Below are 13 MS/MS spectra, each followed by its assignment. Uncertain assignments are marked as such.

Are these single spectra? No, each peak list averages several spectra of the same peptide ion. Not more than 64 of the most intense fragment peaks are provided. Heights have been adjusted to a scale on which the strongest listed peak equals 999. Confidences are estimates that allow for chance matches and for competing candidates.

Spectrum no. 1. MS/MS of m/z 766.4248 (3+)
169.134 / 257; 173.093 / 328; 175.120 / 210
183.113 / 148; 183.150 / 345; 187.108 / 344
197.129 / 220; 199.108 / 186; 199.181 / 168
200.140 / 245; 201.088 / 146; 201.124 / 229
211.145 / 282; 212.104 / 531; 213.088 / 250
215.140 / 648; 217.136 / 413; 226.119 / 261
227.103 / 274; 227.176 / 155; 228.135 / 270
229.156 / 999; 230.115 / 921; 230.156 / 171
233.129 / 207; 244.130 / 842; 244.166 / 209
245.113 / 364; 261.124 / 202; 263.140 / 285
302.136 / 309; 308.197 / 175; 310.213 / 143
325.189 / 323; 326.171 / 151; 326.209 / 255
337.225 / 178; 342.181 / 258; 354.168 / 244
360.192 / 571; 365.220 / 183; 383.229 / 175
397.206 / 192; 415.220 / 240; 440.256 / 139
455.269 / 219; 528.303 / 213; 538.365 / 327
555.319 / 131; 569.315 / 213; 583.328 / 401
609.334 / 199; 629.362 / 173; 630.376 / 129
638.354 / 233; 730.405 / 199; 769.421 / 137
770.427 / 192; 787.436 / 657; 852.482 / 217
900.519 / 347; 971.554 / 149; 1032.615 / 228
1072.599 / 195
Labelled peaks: [(244.166, "y2 +PK"), (629.362, "y6"), (730.405, "y7 +T"), (787.436, "y8 +G"), (900.519, "y9 +I"), (971.554, "y10 +A"), (1072.599, "y11 +T"), (173.093, "b2 +TA"), (302.136, "b3 +E"), (415.220, "b4 +L"), (528.303, "b5 +L"), (770.427, "b7 +LE"), (555.319, "y5-NH3"), (769.421, "y8-H2O"), (397.206, "b4-H2O"), (212.104, "int. GAT-H2O"), (226.119, "int. ATA-H2O"), (230.115, "int. GAT"), (244.130, "int. ATA"), (630.376, "y6 13C")]
Top candidate: TAELLLEVN[+0.9840]LGATAIGTGLNTPK (secure, 99%)
Matched intensity: 35%; From protein: Aspartate ammonia-lyase (aspA, P0AC38); Organism: Escherichia coli; Order not shown by the fragments: T1-A2, L6-E7, V8-A12, G18-T21, P22-K23

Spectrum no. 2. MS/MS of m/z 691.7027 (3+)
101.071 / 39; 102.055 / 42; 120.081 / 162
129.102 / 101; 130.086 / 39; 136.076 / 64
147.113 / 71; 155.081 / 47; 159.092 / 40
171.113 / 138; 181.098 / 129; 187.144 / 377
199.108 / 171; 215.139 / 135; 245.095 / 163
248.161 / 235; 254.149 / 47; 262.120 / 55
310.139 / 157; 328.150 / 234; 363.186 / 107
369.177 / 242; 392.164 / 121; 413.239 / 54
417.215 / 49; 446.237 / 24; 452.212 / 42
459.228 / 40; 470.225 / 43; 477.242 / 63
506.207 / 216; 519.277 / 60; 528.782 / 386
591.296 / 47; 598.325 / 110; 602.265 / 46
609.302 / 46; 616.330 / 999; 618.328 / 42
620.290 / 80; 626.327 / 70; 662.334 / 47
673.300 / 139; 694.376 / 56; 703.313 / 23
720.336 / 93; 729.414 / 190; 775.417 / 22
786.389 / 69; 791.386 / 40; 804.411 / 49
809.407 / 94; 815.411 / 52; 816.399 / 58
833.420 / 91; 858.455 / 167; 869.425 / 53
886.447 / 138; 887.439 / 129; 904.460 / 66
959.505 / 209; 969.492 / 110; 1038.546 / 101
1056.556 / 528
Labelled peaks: [(147.113, "y1 +K"), (248.161, "y2 +T"), (363.186, "y3 +D"), (519.277, "y5 +GV"), (616.330, "y6 +P"), (729.414, "y7 +L"), (858.455, "y8 +E"), (959.505, "y9 +T"), (1056.556, "y10 +P"), (528.782, "y10^2+"), (215.139, "b2 +TL"), (459.228, "b4 +PM[+15.9949]"), (720.336, "b6 +FN"), (833.420, "b7 +L"), (904.460, "b8 +A"), (129.102, "y1-H2O"), (130.086, "y1-NH3"), (598.325, "y6-H2O"), (1038.546, "y10-H2O"), (703.313, "b6-NH3"), (815.411, "b7-H2O"), (816.399, "b7-NH3"), (886.447, "b8-H2O"), (887.439, "b8-NH3"), (187.144, "a2"), (155.081, "int. PG"), (171.113, "int. PT-CO"), (181.098, "int. PT-H2O"), (199.108, "int. PT"), (245.095, "int. PM[+15.9949]"), (254.149, "int. PGV"), (262.120, "int. FN"), (310.139, "int. PTE-H2O"), (328.150, "int. PTE"), (369.177, "int. PGVD"), (392.164, "int. PM[+15.9949]F"), (446.237, "int. FNLA"), (470.225, "int. PGVDT"), (506.207, "int. PM[+15.9949]FN"), (102.055, "immonium E"), (120.081, "immonium F")]
Top candidate: TLPM[+15.9949]FNLAIPTELPGVDTK (secure, 99%)
Matched intensity: 83%; From protein: Phosphoenolpyruvate carboxykinase (ATP) (pckA, P22259); Organism: Escherichia coli; Order not shown by the fragments: T1-L2, P3-M4, F5-N6, G15-V16

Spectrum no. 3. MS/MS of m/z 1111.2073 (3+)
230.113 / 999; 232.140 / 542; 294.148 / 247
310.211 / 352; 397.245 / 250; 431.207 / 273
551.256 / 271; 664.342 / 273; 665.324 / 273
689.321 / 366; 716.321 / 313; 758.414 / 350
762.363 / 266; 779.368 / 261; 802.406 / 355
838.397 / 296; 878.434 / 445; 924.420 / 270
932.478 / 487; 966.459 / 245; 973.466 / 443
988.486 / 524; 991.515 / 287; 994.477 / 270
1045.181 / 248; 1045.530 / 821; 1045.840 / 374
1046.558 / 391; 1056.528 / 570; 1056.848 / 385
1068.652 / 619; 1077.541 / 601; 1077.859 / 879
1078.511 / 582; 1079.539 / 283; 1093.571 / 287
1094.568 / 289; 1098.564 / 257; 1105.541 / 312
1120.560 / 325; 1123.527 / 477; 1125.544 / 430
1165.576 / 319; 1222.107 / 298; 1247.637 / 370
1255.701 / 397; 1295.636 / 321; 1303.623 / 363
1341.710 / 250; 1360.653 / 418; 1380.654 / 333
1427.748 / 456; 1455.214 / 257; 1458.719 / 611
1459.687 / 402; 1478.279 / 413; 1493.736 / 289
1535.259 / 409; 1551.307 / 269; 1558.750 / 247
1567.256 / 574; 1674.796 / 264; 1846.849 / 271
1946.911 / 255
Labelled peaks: [(294.148, "y2 +M[+15.9949]K"), (431.207, "y3 +H"), (665.324, "y5 +AY"), (994.477, "y8 +TVE"), (1123.527, "y9 +E"), (1380.654, "y11 +EK"), (1493.736, "y12 +I"), (1247.637, "y21^2+"), (1567.256, "y28^2+"), (1045.181, "y28^3+"), (1077.541, "y29^3+ +P"), (838.397, "b9"), (966.459, "b10 +Q"), (1079.539, "b11 +L"), (1295.636, "b13 +TD"), (1535.259, "y28-CH4SO^2+"), (1558.750, "y28-NH3^2+"), (1360.653, "b26-H2O^2+"), (1105.541, "parent-NH3^3+"), (1045.530, "y28^3+ 13C"), (1077.859, "y29^3+ 13C")]
Top candidate: TPPGAGDEIQLTDAIDMLIEKETVEAYHM[+15.9949]K (probable, 90%)
Matched intensity: 33%; From protein: UTP--glucose-1-phosphate uridylyltransferase (galU, P0AEP3); Organism: Escherichia coli; Order not shown by the fragments: P3-I9, T12-D13, A14-L18, E20-K21, T23-E25, A26-Y27, M29-K30

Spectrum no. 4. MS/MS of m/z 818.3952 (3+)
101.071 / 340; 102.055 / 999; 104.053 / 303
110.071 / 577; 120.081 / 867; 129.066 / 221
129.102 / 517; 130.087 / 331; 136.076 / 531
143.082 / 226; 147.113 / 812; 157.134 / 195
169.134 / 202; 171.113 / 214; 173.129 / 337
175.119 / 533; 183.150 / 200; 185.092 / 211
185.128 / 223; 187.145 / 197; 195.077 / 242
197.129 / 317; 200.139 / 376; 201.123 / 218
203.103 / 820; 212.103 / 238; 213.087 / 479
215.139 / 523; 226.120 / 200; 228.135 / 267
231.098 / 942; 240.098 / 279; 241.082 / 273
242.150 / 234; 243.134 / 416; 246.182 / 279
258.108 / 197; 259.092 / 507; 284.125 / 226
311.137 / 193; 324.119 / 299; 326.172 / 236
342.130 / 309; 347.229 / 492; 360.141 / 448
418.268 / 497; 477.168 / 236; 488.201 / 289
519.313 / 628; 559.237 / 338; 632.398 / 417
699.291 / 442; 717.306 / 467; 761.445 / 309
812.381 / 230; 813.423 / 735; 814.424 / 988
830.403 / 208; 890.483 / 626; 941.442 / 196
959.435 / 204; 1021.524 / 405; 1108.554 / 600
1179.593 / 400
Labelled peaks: [(147.113, "y1 +K"), (246.182, "y2 +V"), (347.229, "y3 +T"), (418.268, "y4 +A"), (519.313, "y5 +T"), (632.398, "y6 +L"), (231.098, "b2 +TE"), (129.102, "y1-H2O"), (130.087, "y1-NH3"), (201.123, "y4-NH3^2+"), (213.087, "b2-H2O"), (342.130, "b3-NH3"), (699.291, "b7-NH3"), (203.103, "a2"), (360.141, "int. EET"), (101.071, "immonium Q"), (102.055, "immonium E"), (104.053, "immonium M")]
Top candidate: TEQQASALEETAASM[+15.9949]EQLTATVK (favoured, 65%); alternatively TEQQAASLEETAASM[+15.9949]EQLTATVK (outside chance, 25%)
The fragments do not clearly separate these candidates.

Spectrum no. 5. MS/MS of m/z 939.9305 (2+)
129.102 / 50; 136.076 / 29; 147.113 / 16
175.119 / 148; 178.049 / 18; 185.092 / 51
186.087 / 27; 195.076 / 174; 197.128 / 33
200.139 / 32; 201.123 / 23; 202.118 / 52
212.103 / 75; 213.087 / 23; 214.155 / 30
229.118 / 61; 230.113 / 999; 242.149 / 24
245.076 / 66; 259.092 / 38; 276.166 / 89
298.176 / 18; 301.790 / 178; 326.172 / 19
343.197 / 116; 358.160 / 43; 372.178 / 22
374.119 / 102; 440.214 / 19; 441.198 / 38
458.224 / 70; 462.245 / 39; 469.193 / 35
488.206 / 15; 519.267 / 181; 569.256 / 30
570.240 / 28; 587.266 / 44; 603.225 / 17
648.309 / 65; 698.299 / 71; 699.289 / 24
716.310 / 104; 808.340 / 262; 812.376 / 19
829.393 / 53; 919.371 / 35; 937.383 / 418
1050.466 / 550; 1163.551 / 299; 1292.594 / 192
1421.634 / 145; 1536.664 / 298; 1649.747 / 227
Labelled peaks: [(175.119, "y1 +R"), (276.166, "y2 +T"), (462.245, "y3 +W"), (519.267, "y4 +G"), (648.309, "y5 +E"), (808.340, "y6 +C[+57.0215]"), (937.383, "y7 +E"), (469.193, "y7^2+"), (1050.466, "y8 +I"), (1163.551, "y9 +I"), (1292.594, "y10 +E"), (1421.634, "y11 +E"), (1536.664, "y12 +D"), (1649.747, "y13 +I"), (230.113, "b2 +TQ"), (343.197, "b3 +I"), (458.224, "b4 +D"), (587.266, "b5 +E"), (716.310, "b6 +E"), (829.393, "b7 +I"), (919.371, "y7-H2O"), (212.103, "b2-H2O"), (213.087, "b2-NH3"), (326.172, "b3-NH3"), (440.214, "b4-H2O"), (441.198, "b4-NH3"), (569.256, "b5-H2O"), (570.240, "b5-NH3"), (698.299, "b6-H2O"), (699.289, "b6-NH3"), (202.118, "a2"), (201.123, "int. ID-CO"), (214.155, "int. QI-CO"), (229.118, "int. ID"), (242.149, "int. QI"), (245.076, "int. DE"), (259.092, "int. EE"), (358.160, "int. IDE"), (372.178, "int. EEI"), (374.119, "int. DEE")]
Top candidate: TQIDEEIIEC[+57.0215]EGWTR (secure, 99%)
Matched intensity: 88%; From protein: Cytoplasmic alpha-amylase (amyA, P26612); Organism: Escherichia coli; Order not shown by the fragments: T1-Q2

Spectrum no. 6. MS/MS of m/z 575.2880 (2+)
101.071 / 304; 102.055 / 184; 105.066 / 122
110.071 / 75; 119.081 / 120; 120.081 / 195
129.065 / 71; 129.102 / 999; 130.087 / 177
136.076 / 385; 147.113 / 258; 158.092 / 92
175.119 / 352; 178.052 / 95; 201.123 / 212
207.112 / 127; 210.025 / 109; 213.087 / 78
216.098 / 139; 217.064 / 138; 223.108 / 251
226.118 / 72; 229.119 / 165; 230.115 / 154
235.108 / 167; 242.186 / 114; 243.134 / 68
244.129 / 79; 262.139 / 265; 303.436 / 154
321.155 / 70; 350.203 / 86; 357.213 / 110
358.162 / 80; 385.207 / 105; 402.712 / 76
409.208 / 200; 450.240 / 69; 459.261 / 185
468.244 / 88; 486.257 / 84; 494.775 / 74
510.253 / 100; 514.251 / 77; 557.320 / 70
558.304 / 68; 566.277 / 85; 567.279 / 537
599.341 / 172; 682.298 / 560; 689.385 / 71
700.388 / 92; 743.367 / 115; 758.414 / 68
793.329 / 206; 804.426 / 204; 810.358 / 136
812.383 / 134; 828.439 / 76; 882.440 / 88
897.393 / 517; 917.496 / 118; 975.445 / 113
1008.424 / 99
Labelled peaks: [(175.119, "y1 +R"), (743.367, "y5"), (450.240, "y6^2+ +R"), (812.383, "b6"), (975.445, "b7 +Y"), (158.092, "y1-NH3"), (321.155, "y2-NH3"), (882.440, "y6-NH3"), (223.108, "a2"), (566.277, "parent-H2O^2+"), (102.055, "immonium E"), (136.076, "immonium Y")]
Top candidate: SYRELYYR (secure, 99%)
Matched intensity: 18%; From protein: Glycogen synthase (glgA, P0A6U8); Organism: Escherichia coli; Order not shown by the fragments: S1-Y2, E4-Y6

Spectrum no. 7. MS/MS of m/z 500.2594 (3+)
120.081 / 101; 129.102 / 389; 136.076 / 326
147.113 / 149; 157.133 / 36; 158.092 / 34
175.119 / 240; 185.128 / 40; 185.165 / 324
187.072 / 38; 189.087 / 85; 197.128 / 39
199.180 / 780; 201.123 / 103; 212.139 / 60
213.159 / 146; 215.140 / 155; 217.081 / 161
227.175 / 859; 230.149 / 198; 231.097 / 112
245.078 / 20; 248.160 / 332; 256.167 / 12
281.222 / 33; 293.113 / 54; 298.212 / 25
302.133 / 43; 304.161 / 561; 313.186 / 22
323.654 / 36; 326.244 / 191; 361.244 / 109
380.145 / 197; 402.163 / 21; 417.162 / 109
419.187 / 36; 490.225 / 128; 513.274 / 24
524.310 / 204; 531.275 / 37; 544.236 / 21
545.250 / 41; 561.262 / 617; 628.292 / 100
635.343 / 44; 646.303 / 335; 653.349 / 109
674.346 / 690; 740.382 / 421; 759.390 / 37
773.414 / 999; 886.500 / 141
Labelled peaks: [(147.113, "y1 +K"), (248.160, "y2 +T"), (361.244, "y3 +I"), (524.310, "y4 +Y"), (653.349, "y5 +E"), (740.382, "y6 +S"), (230.149, "b2 +TK"), (531.275, "b5 +TEA"), (646.303, "b6 +D"), (323.654, "b6^2+"), (759.390, "b7 +I"), (129.102, "y1-H2O"), (635.343, "y5-H2O"), (212.139, "b2-H2O"), (313.186, "b3-H2O"), (628.292, "b6-H2O"), (302.133, "int. TEA"), (380.145, "int. SEY"), (417.162, "int. TEAD"), (136.076, "immonium Y")]
Top candidate: TKTEADISEYITK (secure, 99%)
Matched intensity: 32%; Order not shown by the fragments: T1-K2, T3-A5

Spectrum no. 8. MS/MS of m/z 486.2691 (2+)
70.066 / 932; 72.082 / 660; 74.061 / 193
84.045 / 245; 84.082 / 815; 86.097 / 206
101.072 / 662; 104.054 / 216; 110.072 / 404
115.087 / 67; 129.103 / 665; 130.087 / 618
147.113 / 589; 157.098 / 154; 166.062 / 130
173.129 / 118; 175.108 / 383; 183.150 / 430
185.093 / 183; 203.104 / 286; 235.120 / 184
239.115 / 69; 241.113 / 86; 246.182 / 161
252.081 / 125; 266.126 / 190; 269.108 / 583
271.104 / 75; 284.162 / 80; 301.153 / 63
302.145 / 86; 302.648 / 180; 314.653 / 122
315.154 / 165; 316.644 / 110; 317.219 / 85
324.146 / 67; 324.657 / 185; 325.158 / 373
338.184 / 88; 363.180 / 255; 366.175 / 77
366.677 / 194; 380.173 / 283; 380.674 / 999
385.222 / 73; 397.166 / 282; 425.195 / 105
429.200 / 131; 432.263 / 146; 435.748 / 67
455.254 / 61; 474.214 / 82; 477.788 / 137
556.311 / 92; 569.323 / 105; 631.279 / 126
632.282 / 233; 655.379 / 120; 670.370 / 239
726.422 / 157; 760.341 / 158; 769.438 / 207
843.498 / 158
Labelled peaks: [(147.113, "y1 +K"), (246.182, "y2 +V"), (432.263, "y3 +W"), (569.323, "y4 +H"), (670.370, "y5 +T"), (769.438, "y6 +V"), (385.222, "y6^2+"), (435.748, "y7^2+ +T"), (203.104, "b2 +TT"), (129.103, "y1-H2O"), (130.087, "y1-NH3"), (185.093, "b2-H2O"), (284.162, "b3-H2O"), (74.061, "a1"), (175.108, "a2"), (338.184, "int. VTH"), (425.195, "int. THW"), (72.082, "immonium V"), (84.082, "immonium K-NH3"), (110.072, "immonium H")]
Top candidate: TTVTHWVK (secure, 99%)
Matched intensity: 39%; From protein: Thymidylate kinase (tmk, P0A720); Organism: Escherichia coli; Order not shown by the fragments: none

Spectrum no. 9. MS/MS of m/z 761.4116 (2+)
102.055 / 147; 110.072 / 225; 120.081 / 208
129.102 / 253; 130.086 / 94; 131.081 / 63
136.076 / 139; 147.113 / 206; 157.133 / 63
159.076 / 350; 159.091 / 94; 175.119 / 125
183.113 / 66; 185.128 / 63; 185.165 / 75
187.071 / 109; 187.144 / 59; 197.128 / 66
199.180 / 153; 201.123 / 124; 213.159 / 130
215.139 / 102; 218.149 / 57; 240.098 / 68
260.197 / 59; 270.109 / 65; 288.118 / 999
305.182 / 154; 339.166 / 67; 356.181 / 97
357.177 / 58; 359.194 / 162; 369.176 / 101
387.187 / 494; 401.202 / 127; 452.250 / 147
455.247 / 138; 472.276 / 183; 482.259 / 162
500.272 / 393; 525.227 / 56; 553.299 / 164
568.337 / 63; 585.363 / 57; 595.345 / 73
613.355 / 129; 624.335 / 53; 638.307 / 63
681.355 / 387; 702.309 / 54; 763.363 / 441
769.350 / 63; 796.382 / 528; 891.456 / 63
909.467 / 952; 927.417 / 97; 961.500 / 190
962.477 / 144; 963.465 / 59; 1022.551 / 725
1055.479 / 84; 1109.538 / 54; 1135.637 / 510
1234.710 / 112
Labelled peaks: [(147.113, "y1 +K"), (218.149, "y2 +A"), (305.182, "y3 +S"), (452.250, "y4 +F"), (553.299, "y5 +T"), (624.335, "y6 +A"), (681.355, "y7 +G"), (796.382, "y8 +D"), (909.467, "y9 +L"), (1022.551, "y10 +I"), (1135.637, "y11 +L"), (1234.710, "y12 +V"), (159.076, "b2 +TG"), (288.118, "b3 +E"), (387.187, "b4 +V"), (500.272, "b5 +L"), (613.355, "b6 +I"), (129.102, "y1-H2O"), (130.086, "y1-NH3"), (201.123, "y2-NH3"), (891.456, "y9-H2O"), (270.109, "b3-H2O"), (369.176, "b4-H2O"), (482.259, "b5-H2O"), (595.345, "b6-H2O"), (131.081, "a2"), (359.194, "a4"), (472.276, "a5"), (585.363, "a6"), (185.165, "int. VL-CO"), (187.071, "int. GE"), (213.159, "int. VL"), (357.177, "int. LDGA"), (102.055, "immonium E"), (120.081, "immonium F")]
Top candidate: TGEVLILDGATFSAK (secure, 99%)
Matched intensity: 73%; Order not shown by the fragments: T1-G2

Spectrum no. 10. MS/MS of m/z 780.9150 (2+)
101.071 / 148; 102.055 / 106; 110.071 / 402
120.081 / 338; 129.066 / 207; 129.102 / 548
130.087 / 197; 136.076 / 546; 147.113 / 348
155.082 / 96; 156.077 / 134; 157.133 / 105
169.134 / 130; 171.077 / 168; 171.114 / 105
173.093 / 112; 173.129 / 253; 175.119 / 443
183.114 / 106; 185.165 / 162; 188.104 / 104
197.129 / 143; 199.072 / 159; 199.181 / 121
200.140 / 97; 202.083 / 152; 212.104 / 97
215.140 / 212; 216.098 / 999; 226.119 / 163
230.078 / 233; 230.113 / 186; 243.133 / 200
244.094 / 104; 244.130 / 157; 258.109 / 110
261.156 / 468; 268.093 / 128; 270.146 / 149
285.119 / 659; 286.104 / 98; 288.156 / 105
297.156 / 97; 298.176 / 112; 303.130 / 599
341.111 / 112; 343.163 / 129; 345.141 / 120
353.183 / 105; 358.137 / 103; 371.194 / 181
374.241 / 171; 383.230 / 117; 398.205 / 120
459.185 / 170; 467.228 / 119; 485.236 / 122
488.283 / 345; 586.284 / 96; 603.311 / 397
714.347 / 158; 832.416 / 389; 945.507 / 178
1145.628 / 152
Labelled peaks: [(147.113, "y1 +K"), (261.156, "y2 +N"), (374.241, "y3 +I"), (488.283, "y4 +N"), (603.311, "y5 +N[+0.9840]"), (832.416, "y7 +TQ"), (945.507, "y8 +I"), (1145.628, "y10 +SL"), (216.098, "b2 +TN"), (303.130, "b3 +S"), (129.102, "y1-H2O"), (130.087, "y1-NH3"), (244.130, "y2-NH3"), (586.284, "y5-NH3"), (714.347, "y6-NH3"), (199.072, "b2-NH3"), (285.119, "b3-H2O"), (286.104, "b3-NH3"), (398.205, "b4-H2O"), (485.236, "b5-H2O"), (188.104, "a2"), (197.129, "int. IT-H2O"), (202.083, "int. NS"), (212.104, "int. TQ-H2O"), (215.140, "int. IT"), (230.078, "int. N[+0.9840]N"), (230.113, "int. TQ"), (244.094, "int. QN[+0.9840]"), (270.146, "int. SLS-H2O"), (288.156, "int. SLS"), (343.163, "int. N[+0.9840]NI"), (345.141, "int. TQN[+0.9840]"), (358.137, "int. QN[+0.9840]N"), (459.185, "int. TQN[+0.9840]N"), (101.071, "immonium Q")]
Top candidate: TNSLSLITQN[+0.9840]NINK (probable, 90%); alternatively TNSLSLITQNN[+0.9840]INK (outside chance, 10%)
These differ only in where the modification sits.
Matched intensity: 63%; From protein: Flagellin (fliC, P04949); Organism: Escherichia coli; Order not shown by the fragments: T1-N2, S5-L6, T8-Q9

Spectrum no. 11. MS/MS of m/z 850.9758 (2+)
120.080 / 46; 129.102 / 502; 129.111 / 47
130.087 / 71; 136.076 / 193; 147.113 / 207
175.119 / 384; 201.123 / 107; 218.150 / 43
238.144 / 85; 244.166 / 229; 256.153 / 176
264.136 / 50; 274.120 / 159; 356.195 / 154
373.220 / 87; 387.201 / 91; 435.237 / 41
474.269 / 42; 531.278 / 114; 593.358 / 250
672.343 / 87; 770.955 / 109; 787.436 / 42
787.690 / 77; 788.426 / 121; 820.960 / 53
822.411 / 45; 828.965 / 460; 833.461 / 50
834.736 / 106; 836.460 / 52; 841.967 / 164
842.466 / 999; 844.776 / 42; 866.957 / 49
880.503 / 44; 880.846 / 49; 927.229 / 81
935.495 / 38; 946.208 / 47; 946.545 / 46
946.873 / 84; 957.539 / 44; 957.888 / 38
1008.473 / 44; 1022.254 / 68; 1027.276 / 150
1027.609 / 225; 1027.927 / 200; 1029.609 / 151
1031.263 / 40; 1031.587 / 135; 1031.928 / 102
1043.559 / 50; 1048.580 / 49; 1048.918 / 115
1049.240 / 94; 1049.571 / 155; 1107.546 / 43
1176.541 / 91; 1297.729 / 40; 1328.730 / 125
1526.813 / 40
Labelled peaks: [(175.119, "y1 +R"), (373.220, "y3 +PT"), (474.269, "y4 +T"), (788.426, "y7 +SNI"), (1029.609, "y9 +IK"), (593.358, "y10^2+ +R"), (274.120, "b2 +SW"), (387.201, "b3 +I"), (672.343, "b5 +ER"), (1328.730, "b11"), (1526.813, "b13 +PT"), (356.195, "y3-NH3"), (1297.729, "y11-NH3"), (841.967, "parent-H2O^2+"), (842.466, "parent-NH3^2+"), (129.111, "immonium R")]
Top candidate: SWIERIKSNITPTR (secure, 99%)
Matched intensity: 37%; From protein: Acetyl-coenzyme A carboxylase carboxyl transferase subunit beta (accD, P0A9Q5); Organism: Escherichia coli; Order not shown by the fragments: S1-W2, I6-K7, S8-I10, P12-T13

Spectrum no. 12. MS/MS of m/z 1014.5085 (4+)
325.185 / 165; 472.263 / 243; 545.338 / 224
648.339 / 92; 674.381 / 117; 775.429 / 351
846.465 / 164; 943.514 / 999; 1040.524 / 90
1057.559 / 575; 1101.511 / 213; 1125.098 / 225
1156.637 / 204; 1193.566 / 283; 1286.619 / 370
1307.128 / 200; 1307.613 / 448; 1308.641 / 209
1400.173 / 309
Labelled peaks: [(545.338, "y5"), (674.381, "y6 +E"), (775.429, "y7 +T"), (846.465, "y8 +A"), (943.514, "y9 +P"), (472.263, "y9^2+"), (1057.559, "y10 +N"), (1156.637, "y11 +V"), (648.339, "b6"), (1193.566, "b21^2+"), (1040.524, "y10-NH3"), (1307.613, "b12-NH3"), (325.185, "int. PVQ")]
Top candidate: SVPVQHPMYIDGQ[+0.9840]FVTWRGDAWIDVVNPATEAVISR (favoured, 80%)

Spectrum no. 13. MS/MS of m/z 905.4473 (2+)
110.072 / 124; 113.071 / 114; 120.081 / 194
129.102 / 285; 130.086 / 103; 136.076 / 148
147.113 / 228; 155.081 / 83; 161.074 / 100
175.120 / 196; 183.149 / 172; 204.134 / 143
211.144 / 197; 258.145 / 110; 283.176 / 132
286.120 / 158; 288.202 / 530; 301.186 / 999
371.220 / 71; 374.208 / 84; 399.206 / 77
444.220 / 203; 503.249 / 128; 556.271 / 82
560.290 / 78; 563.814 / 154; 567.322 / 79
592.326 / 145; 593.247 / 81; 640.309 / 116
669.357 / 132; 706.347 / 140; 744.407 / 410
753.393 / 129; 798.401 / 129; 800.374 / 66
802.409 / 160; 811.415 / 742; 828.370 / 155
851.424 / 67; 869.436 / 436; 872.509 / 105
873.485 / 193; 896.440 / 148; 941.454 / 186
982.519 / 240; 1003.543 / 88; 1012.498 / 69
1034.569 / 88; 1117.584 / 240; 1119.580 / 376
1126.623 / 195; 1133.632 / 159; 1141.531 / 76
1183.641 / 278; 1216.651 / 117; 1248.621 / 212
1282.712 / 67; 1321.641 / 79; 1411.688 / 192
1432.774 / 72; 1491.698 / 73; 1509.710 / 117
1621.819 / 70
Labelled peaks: [(175.120, "y1 +R"), (288.202, "y2 +L"), (744.407, "y6"), (872.509, "y7 +K"), (1003.543, "y8 +M"), (1117.584, "y9 +N"), (1216.651, "y10 +V"), (896.440, "parent-H2O^2+"), (120.081, "immonium F")]
Top candidate: TTFN[+0.9840]EVNMKPIMDLR (secure, 98%)
Matched intensity: 18%; From protein: Dihydrolipoyllysine-residue succinyltransferase component of 2-oxoglutarate dehydrogenase complex (sucB, P0AFG6); Organism: Escherichia coli; Order not shown by the fragments: T1-E5, P10-D13

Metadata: The sample material stems from Escherichia coli. Fragmentation was done with HCD.